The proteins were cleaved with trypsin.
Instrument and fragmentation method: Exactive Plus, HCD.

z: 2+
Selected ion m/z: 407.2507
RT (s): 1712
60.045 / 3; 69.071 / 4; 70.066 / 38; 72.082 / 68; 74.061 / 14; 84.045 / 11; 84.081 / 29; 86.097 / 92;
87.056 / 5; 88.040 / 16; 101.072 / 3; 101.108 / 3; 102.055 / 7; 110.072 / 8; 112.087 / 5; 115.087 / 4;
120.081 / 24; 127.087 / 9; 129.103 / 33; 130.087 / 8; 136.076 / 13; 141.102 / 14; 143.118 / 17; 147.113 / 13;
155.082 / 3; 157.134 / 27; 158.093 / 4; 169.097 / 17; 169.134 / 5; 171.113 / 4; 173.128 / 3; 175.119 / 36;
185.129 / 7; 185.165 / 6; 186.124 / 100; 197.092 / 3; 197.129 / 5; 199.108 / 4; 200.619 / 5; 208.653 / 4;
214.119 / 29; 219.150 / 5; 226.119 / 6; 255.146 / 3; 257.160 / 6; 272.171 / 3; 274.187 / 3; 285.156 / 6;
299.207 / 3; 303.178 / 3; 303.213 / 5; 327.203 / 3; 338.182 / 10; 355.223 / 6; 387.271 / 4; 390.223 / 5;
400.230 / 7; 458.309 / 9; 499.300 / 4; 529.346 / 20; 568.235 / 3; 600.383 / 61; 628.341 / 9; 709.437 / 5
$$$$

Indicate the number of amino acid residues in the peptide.
The peptide has 8 residues.

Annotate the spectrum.
175.119	y1
274.187	y2
387.271	y3
458.309	y4
529.346	y5
600.383	y6
214.119	b2
285.156	b3
158.093	y1-NH3
197.092	b2-NH3
338.182	b4-H2O
87.056	a1
186.124	a2
257.160	a3
143.118	VA-CO internal
157.134	AI-CO internal
171.113	VA internal
185.129	AI internal
327.203	AAAI internal
72.082	imm. V
86.097	imm. L/I
112.087	imm. R-NH3

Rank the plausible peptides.
NVAAAIVR (very high, 99%)

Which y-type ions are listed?
y1, y2, y3, y4, y5 and y6.

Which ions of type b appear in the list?
b2 and b3.